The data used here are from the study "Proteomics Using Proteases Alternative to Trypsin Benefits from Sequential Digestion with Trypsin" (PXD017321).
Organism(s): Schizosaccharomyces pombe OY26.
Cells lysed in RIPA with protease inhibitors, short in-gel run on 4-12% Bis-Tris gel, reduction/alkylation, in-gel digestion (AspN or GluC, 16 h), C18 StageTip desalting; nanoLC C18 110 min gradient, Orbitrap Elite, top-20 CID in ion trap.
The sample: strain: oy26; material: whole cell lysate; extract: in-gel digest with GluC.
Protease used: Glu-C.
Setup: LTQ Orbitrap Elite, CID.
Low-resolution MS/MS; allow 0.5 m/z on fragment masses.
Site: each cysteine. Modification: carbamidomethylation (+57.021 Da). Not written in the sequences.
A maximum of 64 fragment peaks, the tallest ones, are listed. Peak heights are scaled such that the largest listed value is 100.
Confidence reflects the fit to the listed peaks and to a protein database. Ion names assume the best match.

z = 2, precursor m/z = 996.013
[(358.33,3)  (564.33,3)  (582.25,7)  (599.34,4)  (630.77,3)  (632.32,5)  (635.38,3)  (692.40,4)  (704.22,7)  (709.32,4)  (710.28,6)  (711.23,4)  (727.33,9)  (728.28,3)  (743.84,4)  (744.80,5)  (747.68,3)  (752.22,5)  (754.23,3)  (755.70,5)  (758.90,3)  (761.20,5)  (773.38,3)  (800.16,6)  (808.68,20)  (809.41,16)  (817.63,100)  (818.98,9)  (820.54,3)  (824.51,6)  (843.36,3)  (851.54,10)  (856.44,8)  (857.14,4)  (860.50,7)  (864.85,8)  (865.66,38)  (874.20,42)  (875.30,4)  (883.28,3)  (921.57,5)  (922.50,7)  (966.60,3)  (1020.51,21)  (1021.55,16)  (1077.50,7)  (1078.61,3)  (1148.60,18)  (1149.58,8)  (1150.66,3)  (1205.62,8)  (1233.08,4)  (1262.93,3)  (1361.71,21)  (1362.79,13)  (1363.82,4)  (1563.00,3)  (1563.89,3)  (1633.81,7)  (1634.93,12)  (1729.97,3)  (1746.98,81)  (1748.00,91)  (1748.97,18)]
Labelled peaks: 358.33 (y3 +LPE) | 843.36 (y9) | 921.57 (b8) | 1020.51 (b9 +V) | 1077.50 (b10 +G) | 1148.60 (b11 +A) | 1205.62 (b12 +G) | 1361.71 (b14 +GV) | 817.63 (b17^2 +SNA) | 1746.98 (b18 +L) | 874.20 (b18^2) | 1729.97 (b18-17) | 1021.55 (b9+i) | 1078.61 (b10+i) | 1149.58 (b11+i) | 1362.79 (b14+i) | 1748.00 (b18+i)
Match: NIIQSIHDVGAGGVSNALPE (0.98)
Elemental formula: C85H139N25O30
Monoisotopic mass: 1990.0120 Da
Intensity explained: 59%
Backbone bonds with an ion: 8 of 19
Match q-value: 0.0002
Organism: Schizosaccharomyces pombe
Stretches of unproven order: N1-D8, G13-V14, S15-A17, P19-E20